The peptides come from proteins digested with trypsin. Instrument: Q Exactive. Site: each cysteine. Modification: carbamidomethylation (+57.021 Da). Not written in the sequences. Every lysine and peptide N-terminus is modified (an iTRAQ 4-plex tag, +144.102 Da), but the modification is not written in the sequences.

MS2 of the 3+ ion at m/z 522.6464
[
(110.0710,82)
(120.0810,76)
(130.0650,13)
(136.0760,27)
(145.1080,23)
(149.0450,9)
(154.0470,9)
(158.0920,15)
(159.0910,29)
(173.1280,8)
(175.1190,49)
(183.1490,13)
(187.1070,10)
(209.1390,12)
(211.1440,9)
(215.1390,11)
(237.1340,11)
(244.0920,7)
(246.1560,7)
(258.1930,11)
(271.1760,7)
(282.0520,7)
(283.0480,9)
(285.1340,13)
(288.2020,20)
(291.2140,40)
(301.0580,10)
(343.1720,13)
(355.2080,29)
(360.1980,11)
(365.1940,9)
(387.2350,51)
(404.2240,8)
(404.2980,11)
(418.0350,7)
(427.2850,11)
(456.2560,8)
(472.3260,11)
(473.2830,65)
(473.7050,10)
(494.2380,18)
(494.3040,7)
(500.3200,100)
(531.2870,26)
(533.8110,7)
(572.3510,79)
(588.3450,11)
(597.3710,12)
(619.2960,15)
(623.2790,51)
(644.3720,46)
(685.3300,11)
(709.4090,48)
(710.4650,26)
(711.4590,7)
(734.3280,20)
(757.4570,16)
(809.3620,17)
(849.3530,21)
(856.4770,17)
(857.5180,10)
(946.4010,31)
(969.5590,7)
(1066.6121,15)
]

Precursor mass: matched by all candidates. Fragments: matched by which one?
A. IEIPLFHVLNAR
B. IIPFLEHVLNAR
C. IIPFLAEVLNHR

Option A, IEIPLFHVLNAR. Matches (b and y ions) = 16 for A, 9 for B and 2 for C.

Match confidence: 99%
Identified fragments:
110.07: imm H
120.08: imm F
145.11: whole tag
158.09: y1-NH3
175.12: y1
183.15: IP-CO internal
209.14: HV-CO internal
211.14: IP internal
237.13: HV internal
246.16: y2
258.19: b1
285.13: FH internal
343.17: y3-NH3
355.21: y6^2
360.20: y3
387.24: b2
456.26: y4-NH3
472.33: a3
473.28: y4
500.32: b3
533.81: y9^2
572.35: y5
597.37: b4
709.41: y6
856.48: y7
857.52: b6
969.56: y8
1066.61: y9